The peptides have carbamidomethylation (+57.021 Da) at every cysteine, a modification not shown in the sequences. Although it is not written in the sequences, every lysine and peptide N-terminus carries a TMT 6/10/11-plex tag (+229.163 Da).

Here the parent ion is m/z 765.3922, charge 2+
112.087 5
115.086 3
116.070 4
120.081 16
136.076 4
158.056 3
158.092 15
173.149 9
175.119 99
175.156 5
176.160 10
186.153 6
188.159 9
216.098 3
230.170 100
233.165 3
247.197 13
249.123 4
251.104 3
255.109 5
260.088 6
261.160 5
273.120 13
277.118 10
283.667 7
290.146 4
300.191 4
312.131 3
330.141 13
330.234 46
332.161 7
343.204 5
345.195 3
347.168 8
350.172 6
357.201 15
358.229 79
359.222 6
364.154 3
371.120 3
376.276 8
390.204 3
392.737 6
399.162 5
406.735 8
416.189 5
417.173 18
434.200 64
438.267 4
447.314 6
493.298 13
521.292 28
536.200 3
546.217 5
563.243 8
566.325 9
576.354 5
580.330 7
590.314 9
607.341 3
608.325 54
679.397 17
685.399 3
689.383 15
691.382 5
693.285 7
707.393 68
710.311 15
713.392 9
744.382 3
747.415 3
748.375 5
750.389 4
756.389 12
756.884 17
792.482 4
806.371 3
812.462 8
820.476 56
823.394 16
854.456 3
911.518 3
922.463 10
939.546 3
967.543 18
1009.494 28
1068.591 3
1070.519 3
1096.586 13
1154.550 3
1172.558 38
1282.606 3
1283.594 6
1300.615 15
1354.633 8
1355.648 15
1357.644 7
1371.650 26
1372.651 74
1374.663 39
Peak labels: [(175.12, "y1"), (290.15, "y2"), (347.17, "y3"), (434.20, "y4"), (563.24, "y5"), (710.31, "y6"), (823.39, "y7"), (922.46, "y8"), (1009.49, "y9"), (1172.56, "y10"), (358.23, "b1"), (521.29, "b2"), (608.33, "b3"), (707.39, "b4"), (820.48, "b5"), (967.54, "b6"), (1096.59, "b7"), (158.09, "y1-NH3"), (273.12, "y2-NH3"), (330.14, "y3-NH3"), (416.19, "y4-H2O"), (417.17, "y4-NH3"), (546.22, "y5-NH3"), (693.29, "y6-NH3"), (806.37, "y7-NH3"), (1154.55, "y10-H2O"), (590.31, "b3-H2O"), (689.38, "b4-H2O"), (330.23, "a1"), (493.30, "a2"), (580.33, "a3"), (679.40, "a4"), (792.48, "a5"), (939.55, "a6"), (1068.59, "a7"), (756.39, "p-H2O(2+)"), (756.88, "p-NH3(2+)"), (233.17, "int(IF-CO)"), (249.12, "int(FE-CO)"), (251.10, "int(YS)"), (260.09, "int(SGD)"), (261.16, "int(IF)"), (277.12, "int(FE)"), (300.19, "int(SVI)"), (332.16, "int(YSV-H2O)"), (350.17, "int(YSV)"), (390.20, "int(IFE)"), (112.09, "Imm-R-NH3"), (120.08, "Imm-F"), (136.08, "Imm-Y"), (230.17, "tag ion")]
Candidate: QYSVIFESGDR
ID confidence: 0.99
Chemical formula: C65[13C]4H105N16[15N]O22; Intensity explained: 71%; Bonds covered: 10 of 10; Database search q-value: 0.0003; Specificity: one end was not made by the enzyme; Order taken from the database: none

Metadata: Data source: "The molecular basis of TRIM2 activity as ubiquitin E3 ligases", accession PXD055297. Organisms in this study: Homo sapiens and Mus musculus. Sample details: method: TMT isobaric labelling, high pH reversed-phase fractionation, nanoLC-MS/MS DDA; fraction: fraction 10. Protease used: trypsin. How were the ions fragmented? By HCD.